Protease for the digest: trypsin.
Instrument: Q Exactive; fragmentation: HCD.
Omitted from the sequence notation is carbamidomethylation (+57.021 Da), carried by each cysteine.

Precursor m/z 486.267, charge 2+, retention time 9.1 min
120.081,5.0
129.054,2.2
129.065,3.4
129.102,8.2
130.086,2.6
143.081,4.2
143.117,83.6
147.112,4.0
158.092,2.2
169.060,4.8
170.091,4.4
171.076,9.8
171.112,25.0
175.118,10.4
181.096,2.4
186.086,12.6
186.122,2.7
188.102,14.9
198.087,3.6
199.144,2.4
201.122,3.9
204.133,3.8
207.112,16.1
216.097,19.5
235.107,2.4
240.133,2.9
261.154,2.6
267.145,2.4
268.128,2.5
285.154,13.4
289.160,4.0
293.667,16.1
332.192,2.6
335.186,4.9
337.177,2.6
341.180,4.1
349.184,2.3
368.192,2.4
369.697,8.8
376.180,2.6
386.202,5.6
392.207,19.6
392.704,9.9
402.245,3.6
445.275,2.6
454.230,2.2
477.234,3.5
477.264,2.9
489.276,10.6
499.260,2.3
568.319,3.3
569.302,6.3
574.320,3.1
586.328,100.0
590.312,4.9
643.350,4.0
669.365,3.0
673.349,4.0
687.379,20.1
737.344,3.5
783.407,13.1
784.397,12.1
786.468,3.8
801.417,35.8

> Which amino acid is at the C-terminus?
Arginine, written R.

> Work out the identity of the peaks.
y5	586.328
a2	143.117
y7	801.417
b2	171.112
y6	687.379
y7-H2O++	392.207
internal-NT	216.097
y5++	293.667
internal-NT-CO	188.102
b3	285.154
y7-H2O	783.407
y7-NH3	784.397
y4	489.276
y1	175.118
y7-NH3++	392.704
y5-NH3	569.302
b4	386.202
y6-H2O++	335.186
y2	289.160
internal-SL	201.122
y3	402.245
internal-NT-H2O	198.087
y5-H2O	568.319
y6-H2O	669.365
prec-H2O++	477.264
b3-NH3	268.128
b4-H2O	368.192
b3-H2O	267.145
y1-NH3	158.092

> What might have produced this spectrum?
1. GINTPSLNR 0.99
Probably mixed in: GQVLEIQGK [z=2] - y1 147.112, b2 186.086, y2 204.133, y3 332.192, y4 445.275, y5 574.320, y7 786.468